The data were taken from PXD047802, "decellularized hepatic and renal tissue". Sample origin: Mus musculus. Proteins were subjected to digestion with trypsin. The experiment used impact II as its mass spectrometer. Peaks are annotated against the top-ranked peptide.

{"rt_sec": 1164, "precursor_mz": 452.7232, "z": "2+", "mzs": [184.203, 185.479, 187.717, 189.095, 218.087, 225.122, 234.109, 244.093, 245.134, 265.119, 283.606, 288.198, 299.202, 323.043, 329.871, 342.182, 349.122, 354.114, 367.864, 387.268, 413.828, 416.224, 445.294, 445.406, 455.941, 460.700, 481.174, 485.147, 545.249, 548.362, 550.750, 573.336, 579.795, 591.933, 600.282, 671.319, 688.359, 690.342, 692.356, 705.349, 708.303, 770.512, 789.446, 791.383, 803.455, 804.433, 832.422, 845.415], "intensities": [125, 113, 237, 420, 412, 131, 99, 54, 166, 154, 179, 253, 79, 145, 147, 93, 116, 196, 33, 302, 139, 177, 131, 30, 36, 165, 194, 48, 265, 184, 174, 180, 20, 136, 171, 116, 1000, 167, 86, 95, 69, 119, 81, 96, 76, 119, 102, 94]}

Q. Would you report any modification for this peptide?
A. None to report.

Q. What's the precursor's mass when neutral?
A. Evaluating 2 × (m/z − 1.00728) gives 903.432 Da.

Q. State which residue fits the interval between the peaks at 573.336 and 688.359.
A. The separation is 115.023, consistent with aspartate (D) at residue mass 115.027.

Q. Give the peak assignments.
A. 288.198 is y2 +LR | 387.268 is y3 +V | 573.336 is y5 +EG | 688.359 is y6 +D

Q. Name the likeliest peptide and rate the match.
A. SEDEGVLR
Probability: 0.95

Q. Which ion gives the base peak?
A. The ion at m/z 688.359 is y6, corresponding to the last 6 residues (DEGVLR), charge 1+.

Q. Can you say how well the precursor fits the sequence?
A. A theoretical m/z of 452.7222 puts the error at +2.3 ppm.